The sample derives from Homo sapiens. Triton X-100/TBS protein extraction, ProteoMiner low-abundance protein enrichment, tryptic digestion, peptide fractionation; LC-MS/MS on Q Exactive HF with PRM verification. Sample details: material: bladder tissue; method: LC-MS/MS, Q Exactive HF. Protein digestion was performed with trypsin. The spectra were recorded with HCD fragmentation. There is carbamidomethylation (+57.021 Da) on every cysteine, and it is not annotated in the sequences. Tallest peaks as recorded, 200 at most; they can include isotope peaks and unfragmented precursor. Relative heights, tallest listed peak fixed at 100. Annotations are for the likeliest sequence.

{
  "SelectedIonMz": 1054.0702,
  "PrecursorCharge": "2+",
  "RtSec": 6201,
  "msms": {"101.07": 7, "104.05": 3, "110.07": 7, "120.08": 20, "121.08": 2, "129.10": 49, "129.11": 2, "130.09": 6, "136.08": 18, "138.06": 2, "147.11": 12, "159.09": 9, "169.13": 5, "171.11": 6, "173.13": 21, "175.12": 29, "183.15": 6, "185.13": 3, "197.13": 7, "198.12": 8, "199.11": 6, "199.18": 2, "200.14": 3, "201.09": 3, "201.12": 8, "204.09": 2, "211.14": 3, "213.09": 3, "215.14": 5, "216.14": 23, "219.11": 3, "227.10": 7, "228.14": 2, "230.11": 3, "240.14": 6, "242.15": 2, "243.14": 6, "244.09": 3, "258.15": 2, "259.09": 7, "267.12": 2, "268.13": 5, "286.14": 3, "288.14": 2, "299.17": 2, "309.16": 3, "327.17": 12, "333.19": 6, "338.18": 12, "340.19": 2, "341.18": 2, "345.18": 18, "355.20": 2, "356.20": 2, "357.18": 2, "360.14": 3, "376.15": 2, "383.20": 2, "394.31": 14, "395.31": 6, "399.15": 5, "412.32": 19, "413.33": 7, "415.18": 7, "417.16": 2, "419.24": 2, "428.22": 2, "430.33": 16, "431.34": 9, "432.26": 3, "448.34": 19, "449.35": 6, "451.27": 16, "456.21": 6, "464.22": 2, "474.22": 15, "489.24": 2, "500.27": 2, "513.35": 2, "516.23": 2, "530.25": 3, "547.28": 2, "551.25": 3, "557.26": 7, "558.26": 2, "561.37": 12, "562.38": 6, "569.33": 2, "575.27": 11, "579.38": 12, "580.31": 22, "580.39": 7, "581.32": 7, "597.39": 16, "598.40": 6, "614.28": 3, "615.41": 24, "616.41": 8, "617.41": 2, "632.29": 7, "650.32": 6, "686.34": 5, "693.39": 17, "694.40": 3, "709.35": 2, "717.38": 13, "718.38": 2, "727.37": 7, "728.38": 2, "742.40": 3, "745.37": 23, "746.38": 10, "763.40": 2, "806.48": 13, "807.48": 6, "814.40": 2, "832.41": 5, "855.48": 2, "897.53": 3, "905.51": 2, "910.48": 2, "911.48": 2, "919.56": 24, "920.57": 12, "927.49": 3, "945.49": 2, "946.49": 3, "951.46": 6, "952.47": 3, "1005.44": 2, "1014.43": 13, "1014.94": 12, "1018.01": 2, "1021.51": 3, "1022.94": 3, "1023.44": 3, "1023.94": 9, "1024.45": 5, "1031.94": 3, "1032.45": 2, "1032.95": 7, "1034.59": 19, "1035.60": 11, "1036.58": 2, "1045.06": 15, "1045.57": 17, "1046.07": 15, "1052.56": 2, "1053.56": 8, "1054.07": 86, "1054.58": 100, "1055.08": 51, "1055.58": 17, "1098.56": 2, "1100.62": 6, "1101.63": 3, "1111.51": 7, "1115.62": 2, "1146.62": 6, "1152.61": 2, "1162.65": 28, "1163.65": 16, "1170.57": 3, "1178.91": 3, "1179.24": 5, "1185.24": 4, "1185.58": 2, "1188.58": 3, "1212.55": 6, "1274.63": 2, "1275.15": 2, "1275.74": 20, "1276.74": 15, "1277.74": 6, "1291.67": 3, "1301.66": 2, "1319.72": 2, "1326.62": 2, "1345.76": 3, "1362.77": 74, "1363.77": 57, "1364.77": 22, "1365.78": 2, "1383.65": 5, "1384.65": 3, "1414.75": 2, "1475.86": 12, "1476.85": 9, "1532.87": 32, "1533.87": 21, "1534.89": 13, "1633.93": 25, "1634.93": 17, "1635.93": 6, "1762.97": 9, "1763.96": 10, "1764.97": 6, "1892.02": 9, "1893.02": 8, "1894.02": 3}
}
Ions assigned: 175.12 (y1); 338.18 (y2); 451.27 (y3); 580.31 (y4); 693.39 (y5); 806.48 (y6); 919.56 (y7); 1034.59 (y8); 1162.65 (y9); 1275.74 (y10); 1362.77 (y11); 1475.86 (y12); 1532.87 (y13); 1633.93 (y14); 1762.97 (y15); 1892.02 (y16); 216.14 (b2); 345.18 (b3); 474.22 (b4); 575.27 (b5); 632.29 (b6); 745.37 (b7); 832.41 (b8); 945.49 (b9); 1188.58 (b11); 1301.66 (b12); 1414.75 (b13); 198.12 (b2-H2O); 199.11 (b2-NH3); 327.17 (b3-H2O); 456.21 (b4-H2O); 557.26 (b5-H2O); 614.28 (b6-H2O); 727.37 (b7-H2O); 814.40 (b8-H2O); 927.49 (b9-H2O); 1170.57 (b11-H2O); 717.38 (a7); 1045.06 (p-H2O^2); 1054.07 (p^2); 171.11 (int GI); 173.13 (int IS-CO); 201.12 (int IS); 215.14 (int LE-CO); 240.14 (int KE-H2O); 242.15 (int LQ); 243.14 (int LE); 244.09 (int QD); 258.15 (int KE); 259.09 (int EE); 357.18 (int LQD); 360.14 (int EET); 417.16 (int EETG); 101.07 (immonium Q); 136.08 (immonium Y); 558.26 (b5-H2O+i); 581.32 (y4+i); 694.40 (y5+i); 718.38 (a7+i); 728.38 (b7-H2O+i); 746.38 (b7+i); 807.48 (y6+i); 920.57 (y7+i); 1035.60 (y8+i); 1045.57 (p-H2O^2+i); 1046.07 (p-H2O^2+2i); 1054.58 (p^2+i); 1055.08 (p^2+2i); 1055.58 (p^2+3i); 1163.65 (y9+i); 1276.74 (y10+i); 1277.74 (y10+2i); 1363.77 (y11+i); 1364.77 (y11+2i); 1365.78 (y11+3i); 1476.85 (y12+i); 1533.87 (y13+i); 1634.93 (y14+i); 1635.93 (y14+2i); 1893.02 (y16+i); 1894.02 (y16+2i)
Interpretation: SKEETGISLQDLLLEIYR
Reliability: 0.99
Could also be: none close
Formula: C93H155N23O32; Calculated monoisotopic mass: 2106.1208 Da; Mass error: +2.4 ppm; Share of listed intensity explained: 64%; Backbone bonds with an ion: 16 of 17; Source protein: Serine-protein kinase ATM (ATM, Q13315); Observed mass: 2106.126 Da; Stretches of unproven order: S1-K2